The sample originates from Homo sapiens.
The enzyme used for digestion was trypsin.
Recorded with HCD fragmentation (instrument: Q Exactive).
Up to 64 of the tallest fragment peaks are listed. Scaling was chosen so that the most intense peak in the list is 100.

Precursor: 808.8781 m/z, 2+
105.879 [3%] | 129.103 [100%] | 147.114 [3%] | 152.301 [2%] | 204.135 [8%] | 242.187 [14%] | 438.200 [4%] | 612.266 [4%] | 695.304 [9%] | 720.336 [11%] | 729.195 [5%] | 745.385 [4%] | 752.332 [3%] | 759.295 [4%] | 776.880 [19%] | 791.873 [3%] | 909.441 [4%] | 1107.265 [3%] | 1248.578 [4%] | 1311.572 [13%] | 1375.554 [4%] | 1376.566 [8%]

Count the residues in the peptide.
15 amino acid residues.

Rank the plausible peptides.
LKSEGETIM(+15.99)SSSM(+15.99)GK [firm, 99%]

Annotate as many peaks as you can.
129.103 (y1-H2O); 776.880 (parent-CH4SO++); 242.187 (b2); 1311.572 (y13-CH4SO); 720.336 (y14-CH4SO++); 695.304 (y7-CH4SO); 204.135 (y2); 1375.554 (y13); 612.266 (y6); 759.295 (y7); 1248.578 (b12-H2O); 745.385 (b7); 438.200 (y4); 909.441 (y9-CH4SO); 752.332 (y14++); 147.114 (y1)

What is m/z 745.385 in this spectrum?
m/z 745.385: b7, the first 7 residues (LKSEGET), charge 1+.

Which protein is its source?
Coatomer subunit delta (ARCN1, P48444), residues 242 to 256.

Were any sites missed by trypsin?
Yes, 1: after K2.